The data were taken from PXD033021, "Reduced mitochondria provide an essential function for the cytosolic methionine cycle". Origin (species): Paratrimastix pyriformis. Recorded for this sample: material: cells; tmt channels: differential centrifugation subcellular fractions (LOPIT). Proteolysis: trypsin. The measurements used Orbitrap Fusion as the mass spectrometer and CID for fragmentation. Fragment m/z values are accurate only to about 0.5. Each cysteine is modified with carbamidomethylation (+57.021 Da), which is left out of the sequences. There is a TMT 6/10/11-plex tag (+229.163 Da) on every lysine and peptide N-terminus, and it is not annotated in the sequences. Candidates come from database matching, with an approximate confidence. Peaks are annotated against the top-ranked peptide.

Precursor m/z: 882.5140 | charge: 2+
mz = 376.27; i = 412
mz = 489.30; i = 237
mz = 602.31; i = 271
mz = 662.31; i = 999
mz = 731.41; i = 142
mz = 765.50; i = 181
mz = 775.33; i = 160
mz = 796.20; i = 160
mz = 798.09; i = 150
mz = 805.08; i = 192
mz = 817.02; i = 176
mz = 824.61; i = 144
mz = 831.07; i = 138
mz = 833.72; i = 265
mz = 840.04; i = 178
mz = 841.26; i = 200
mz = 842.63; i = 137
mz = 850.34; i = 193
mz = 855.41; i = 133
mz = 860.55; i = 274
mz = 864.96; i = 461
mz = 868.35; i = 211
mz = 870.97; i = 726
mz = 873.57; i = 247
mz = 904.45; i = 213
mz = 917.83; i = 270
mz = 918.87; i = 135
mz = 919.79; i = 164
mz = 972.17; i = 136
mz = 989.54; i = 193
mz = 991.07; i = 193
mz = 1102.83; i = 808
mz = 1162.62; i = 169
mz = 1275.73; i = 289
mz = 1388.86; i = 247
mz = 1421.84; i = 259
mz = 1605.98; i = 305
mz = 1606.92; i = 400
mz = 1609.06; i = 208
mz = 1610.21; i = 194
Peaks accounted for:
376.27  y1
489.30  y2
602.31  y3
731.41  y4
860.55  y5
989.54  y6
1102.83  y7
1421.84  y10
662.31  b4
775.33  b5
904.45  b6
1162.62  b8
1275.73  b9
1388.86  b10
873.57  parent-H2O++
Match: LGFDLEEELLK
Confidence: 99%
PTMs: only the fixed ones; Theoretical neutral mass: 1763.0122 Da; Precursor mass error: +0.7 ppm; Explained intensity: 47%; Bond coverage: 8 of 10; Protein match: Uncharacterized protein (PAPYR_1468, A0ABQ8UW69); Taxon: Paratrimastix pyriformis; Residues the ladder does not order: G2-D4